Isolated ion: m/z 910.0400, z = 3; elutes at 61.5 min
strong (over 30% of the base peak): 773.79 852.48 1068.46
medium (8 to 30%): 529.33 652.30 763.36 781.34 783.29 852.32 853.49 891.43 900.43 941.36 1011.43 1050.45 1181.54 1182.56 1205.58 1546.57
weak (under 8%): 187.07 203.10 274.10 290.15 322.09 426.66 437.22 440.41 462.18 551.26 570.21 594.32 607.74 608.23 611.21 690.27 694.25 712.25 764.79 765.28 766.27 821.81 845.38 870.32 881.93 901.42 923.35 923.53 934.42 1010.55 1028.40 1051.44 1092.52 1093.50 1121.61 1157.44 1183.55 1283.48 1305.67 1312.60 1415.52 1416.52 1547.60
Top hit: HDNEDTASASEGSNMIGTEETNFDR with an M+1 precursor
Posterior probability: 90%
Formula: C107H163N33O49S | From protein: Syndetin (VPS50, Q96JG6) | Protein positions: 349-373 | Stretches of unproven order: H1-D5, S13-N14, T18-E19, D24-R25
Assignments: 187.07 int EG | 274.10 int SEG | 290.15 y2 | 426.66 b8-H2O 2+ | 437.22 y3 | 462.18 b9-H2O 2+ | 551.26 y4 | 570.21 b11-H2O 2+ | 607.74 b12 2+ | 611.21 b5 | 652.30 y5 | 694.25 b6-H2O | 712.25 b6 | 764.79 b15-H2O 2+ | 765.28 b7-H2O | 766.27 b7-NH3 | 773.79 b15 2+ | 781.34 y6 | 783.29 b7 | 821.81 b16-NH3 2+ | 852.32 b8-H2O | 870.32 b8 | 923.35 b9-H2O | 941.36 b9 | 1011.43 y8 | 1028.40 b10 | 1050.45 y9-H2O | 1051.44 y9-NH3 | 1068.46 y9 | 1157.44 b11 | 1181.54 y10 | 1283.48 b13-H2O | 1312.60 y11 | 1415.52 b14 | 1416.52 b14 isotope | 1546.57 b15

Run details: Sample origin: Homo sapiens. Recorded for this sample: material: erythroid cells differentiated from umbilical cord blood; fraction: SCX fraction 2; method: label-free, Q Exactive. Enzyme used for proteolysis: trypsin. Fragmentation = HCD.